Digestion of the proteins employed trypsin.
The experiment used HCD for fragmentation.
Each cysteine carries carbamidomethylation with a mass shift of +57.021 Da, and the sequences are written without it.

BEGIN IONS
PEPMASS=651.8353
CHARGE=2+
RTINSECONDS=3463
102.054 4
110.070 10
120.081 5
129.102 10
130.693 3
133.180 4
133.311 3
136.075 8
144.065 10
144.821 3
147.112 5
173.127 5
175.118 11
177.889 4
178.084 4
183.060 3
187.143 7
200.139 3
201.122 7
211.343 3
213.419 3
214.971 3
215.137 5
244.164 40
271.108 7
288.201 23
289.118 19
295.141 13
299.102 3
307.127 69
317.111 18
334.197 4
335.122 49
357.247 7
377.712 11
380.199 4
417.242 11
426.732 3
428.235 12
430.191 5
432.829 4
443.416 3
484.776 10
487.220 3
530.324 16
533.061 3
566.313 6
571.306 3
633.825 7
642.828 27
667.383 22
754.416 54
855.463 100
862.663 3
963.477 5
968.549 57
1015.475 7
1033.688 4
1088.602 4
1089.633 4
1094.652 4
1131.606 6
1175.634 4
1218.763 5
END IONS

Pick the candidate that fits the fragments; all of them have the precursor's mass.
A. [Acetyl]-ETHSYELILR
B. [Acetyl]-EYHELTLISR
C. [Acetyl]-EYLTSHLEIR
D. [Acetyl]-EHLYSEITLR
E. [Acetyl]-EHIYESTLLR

C, peptide [Acetyl]-EYLTSHLEIR.

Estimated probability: 99%
Marked peaks: y7 = 855.463, a2 = 307.127, y8 = 968.549, y6 = 754.416, b2 = 335.122, parent-H2O++ = 642.828, y2 = 288.201, y5 = 667.383, b2-H2O = 317.111, y4 = 530.324, y7++ = 428.235, y1 = 175.118, y3 = 417.242, y6++ = 377.712, y8++ = 484.776, a1 = 144.065, H immonium = 110.070, Y immonium = 136.075, b8 = 1015.475, int LT-CO = 187.143, y9++ = 566.313, y9 = 1131.606, b3-H2O = 430.191, int LT = 215.137, y5++ = 334.197, E immonium = 102.054